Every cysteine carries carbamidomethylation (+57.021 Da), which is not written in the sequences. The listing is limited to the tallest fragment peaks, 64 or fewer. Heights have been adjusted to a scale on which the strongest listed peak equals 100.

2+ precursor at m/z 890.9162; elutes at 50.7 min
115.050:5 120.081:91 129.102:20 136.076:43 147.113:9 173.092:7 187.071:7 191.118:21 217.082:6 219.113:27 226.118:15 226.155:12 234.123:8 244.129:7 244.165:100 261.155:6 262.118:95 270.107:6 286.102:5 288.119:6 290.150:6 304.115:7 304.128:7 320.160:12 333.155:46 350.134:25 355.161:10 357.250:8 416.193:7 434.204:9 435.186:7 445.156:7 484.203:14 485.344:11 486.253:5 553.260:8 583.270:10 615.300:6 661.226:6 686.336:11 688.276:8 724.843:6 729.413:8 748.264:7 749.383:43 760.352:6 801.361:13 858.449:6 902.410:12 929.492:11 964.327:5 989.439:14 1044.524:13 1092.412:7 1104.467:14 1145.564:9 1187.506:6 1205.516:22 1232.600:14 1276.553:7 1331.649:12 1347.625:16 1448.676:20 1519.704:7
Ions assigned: 115.05 -> b(1), 120.08 -> imm(F), 129.10 -> y(1)-H2O, 147.11 -> y(1), 173.09 -> int. AT, 187.07 -> int. DA, 191.12 -> int. FA-CO, 217.08 -> int. TD, 219.11 -> int. FA, 226.16 -> y(2)-H2O, 234.12 -> a(2), 244.13 -> int. DK, 244.17 -> y(2), 262.12 -> b(2), 270.11 -> int. ATD-H2O, 286.10 -> int. TDS-H2O, 288.12 -> int. ATD, 304.12 -> int. TDS, 320.16 -> int. FAT, 333.16 -> b(3), 357.25 -> y(3), 416.19 -> b(4)-H2O, 434.20 -> b(4), 435.19 -> int. FATD, 445.16 -> int. DAEE, 485.34 -> y(4), 486.25 -> int. EDKI, 724.84 -> y(13)²⁺, 729.41 -> y(6), 760.35 -> y(14)²⁺, 858.45 -> y(7), 929.49 -> y(8), 1044.52 -> y(9), 1145.56 -> y(10), 1232.60 -> y(11), 1347.63 -> y(12), 1448.68 -> y(13), 1519.70 -> y(14)
Proposed sequence: (carb)-AFATDSTDAEEDKIPK
Estimated confidence: firm, 99%
Chemical formula: C75H117N19O31; Bond coverage: 14 of 15; Order taken from the database: E11-D12

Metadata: The sample under study is from Homo sapiens. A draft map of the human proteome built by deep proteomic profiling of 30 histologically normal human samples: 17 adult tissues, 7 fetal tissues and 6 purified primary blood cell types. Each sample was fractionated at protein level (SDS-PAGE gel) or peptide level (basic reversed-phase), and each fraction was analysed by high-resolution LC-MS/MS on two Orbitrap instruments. Conditions of this sample: clinical group: histologically normal; time: adult; material: retina; extract: basic reversed-phase peptide fractionation; method: basic reversed-phase fractionation, LTQ Orbitrap Elite; fraction: 16. Digestion of the proteins employed trypsin. Fragment ions were generated by HCD.